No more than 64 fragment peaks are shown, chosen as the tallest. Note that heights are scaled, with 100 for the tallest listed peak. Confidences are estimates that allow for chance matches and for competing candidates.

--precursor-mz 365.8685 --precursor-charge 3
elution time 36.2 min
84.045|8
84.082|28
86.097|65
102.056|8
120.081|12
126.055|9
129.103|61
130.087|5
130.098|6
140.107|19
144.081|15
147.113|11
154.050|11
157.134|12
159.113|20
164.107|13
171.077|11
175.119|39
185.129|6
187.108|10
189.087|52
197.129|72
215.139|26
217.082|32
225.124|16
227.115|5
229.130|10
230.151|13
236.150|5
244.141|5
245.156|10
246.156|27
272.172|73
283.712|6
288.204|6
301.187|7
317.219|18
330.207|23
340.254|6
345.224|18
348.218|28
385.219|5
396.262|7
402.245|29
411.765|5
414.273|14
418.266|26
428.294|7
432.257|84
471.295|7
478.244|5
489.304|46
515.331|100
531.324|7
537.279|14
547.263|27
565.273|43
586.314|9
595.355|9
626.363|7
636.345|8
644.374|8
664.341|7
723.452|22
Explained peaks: y1+ +R at 175.119, y2+ +A at 246.156, y3+ +V at 345.224, y4+ +S at 432.257, y5+ +V at 531.324, b2+ +SR at 244.141, b4+ +FS at 478.244, b5+ +S at 565.273, b6+ +V at 664.341, y2-NH3+ at 229.130, b2-NH3+ at 227.115, b5-H2O+ at 547.263, a5+ at 537.279, a6+ at 636.345, immonium F at 120.081
Candidates, best first:
1. SRFSSVSVAR (confidence 99%)
PTMs: none | Molecular formula: C46H78N16O15 | Mass error: +0.4 ppm | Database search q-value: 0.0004 | Protein: Keratin, type II cytoskeletal 75 (KRT75, O95678) | Protein positions: 30-39 | Residues whose order the peaks leave open: S1-R2, F3-S4

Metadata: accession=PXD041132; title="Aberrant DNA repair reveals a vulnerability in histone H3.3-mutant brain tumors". Organism(s): Homo sapiens. Sample conditions: strain: U2OS; material: cells (histone gel bands from total extract). Digestion protease: trypsin. The measurements used Q Exactive HF as the mass spectrometer and HCD for fragmentation.